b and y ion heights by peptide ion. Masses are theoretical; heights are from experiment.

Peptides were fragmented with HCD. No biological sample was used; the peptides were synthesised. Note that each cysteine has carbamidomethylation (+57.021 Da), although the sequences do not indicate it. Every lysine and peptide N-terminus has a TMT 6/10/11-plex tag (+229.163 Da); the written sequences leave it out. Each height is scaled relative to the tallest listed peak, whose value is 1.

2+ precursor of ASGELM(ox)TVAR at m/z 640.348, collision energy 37
175.119	1.000 y1
246.156	0.110 y2
301.207	0.390 b1
345.224	0.190 y3
388.239	0.130 b2
418.221	0.070 y7 2+
445.261	0.100 b3
446.272	0.180 y4
574.303	0.730 b4
687.387	0.570 b5
834.423	0.130 b6
935.471	0.110 b7
979.488	0.080 y9
1105.576	0.050 b9

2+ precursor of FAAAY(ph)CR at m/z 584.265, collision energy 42
175.119	0.780 y1
335.150	0.150 y2
377.239	0.530 b1
448.276	0.570 b2
519.313	0.910 b3
578.179	0.060 y3
590.350	1.000 b4
649.216	0.140 y4
720.253	0.240 y5
791.291	0.320 y6
833.380	0.160 b5

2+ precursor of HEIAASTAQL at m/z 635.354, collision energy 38
132.102	0.083 y1
260.160	0.167 y2
331.198	0.028 y3
367.229	0.236 b1
376.219	1.000 b5 2+
419.735	0.139 b6 2+
470.258	0.028 b7 2+
496.272	0.639 b2
609.356	0.611 b3
680.393	0.805 b4
751.430	0.750 b5
838.462	0.305 b6
903.478	0.111 y9
939.510	0.167 b7
1010.547	0.153 b8
1138.605	0.028 b9

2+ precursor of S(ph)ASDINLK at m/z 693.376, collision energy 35
376.276	1.000 y1
397.169	0.330 b1
489.360	0.360 y2
603.403	0.490 y3
670.265	0.230 b4
716.487	0.690 y4
831.514	0.160 y5
897.392	0.060 b6
918.546	0.160 y6
989.583	0.230 y7